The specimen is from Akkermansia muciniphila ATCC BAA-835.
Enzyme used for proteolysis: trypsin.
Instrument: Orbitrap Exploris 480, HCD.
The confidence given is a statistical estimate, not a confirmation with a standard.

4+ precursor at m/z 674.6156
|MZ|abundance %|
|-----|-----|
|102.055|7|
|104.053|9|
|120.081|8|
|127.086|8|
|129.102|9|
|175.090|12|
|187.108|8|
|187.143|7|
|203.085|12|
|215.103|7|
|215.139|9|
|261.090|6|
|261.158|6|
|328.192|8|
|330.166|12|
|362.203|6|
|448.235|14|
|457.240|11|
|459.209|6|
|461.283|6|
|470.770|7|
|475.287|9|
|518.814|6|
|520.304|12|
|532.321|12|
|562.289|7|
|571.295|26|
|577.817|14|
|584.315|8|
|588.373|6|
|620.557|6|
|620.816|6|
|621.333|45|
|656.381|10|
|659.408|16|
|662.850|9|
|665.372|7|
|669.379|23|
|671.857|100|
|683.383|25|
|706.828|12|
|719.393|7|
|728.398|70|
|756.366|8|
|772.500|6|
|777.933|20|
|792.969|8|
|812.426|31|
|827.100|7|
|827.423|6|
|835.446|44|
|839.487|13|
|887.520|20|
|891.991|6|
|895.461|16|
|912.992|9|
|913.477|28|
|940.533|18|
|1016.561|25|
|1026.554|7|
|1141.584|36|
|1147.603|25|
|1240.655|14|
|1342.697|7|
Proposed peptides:
1. ELRNAVETLDVITSDVTGIHATGRK - very strong, 99%
PTMs: none | Theoretical neutral mass: 2694.4301 Da | Precursor error: +1.2 ppm | Intensity explained: 70% | Bond coverage: 16 of 24 | Source protein: Uncharacterized protein (Amuc_0513, B2UNY1) | Position in protein: 692-716 | Measured neutral mass: 2694.433 Da | Residues the ladder does not order: E1-A5, G18-I19, T22-K25
Peak labels:
a1: 102.055
y1-H2O: 129.102
internal DV-CO: 187.108
internal DV: 215.103
a2: 215.139
internal VET: 330.166
b8^2: 457.240
internal ETLD: 459.209
y4: 461.283
y9^2: 470.770
y10^2: 520.304
y5: 532.321
b10-H2O^2: 562.289
b10^2: 571.295
y11^2: 577.817
b5: 584.315
y12^2: 621.333
y13-H2O^2: 662.850
b6-H2O: 665.372
y6: 669.379
y13^2: 671.857
b6: 683.383
y14^2: 728.398
y15^2: 777.933
b7: 812.426
y16^2: 835.446
y8: 839.487
y17^2: 891.991
b8-H2O: 895.461
b8: 913.477
y9: 940.533
b9: 1026.554
b10: 1141.584
b11: 1240.655
y13: 1342.697
Further peaks fit a co-eluting peptide: AMMEDIAILTGGK (2+, m/z 675.34): b2 203.085, y3 261.158, y4 362.203, y5 475.287, y6 588.373, y7 659.408, y9 887.520, y10 1016.561, y11 1147.603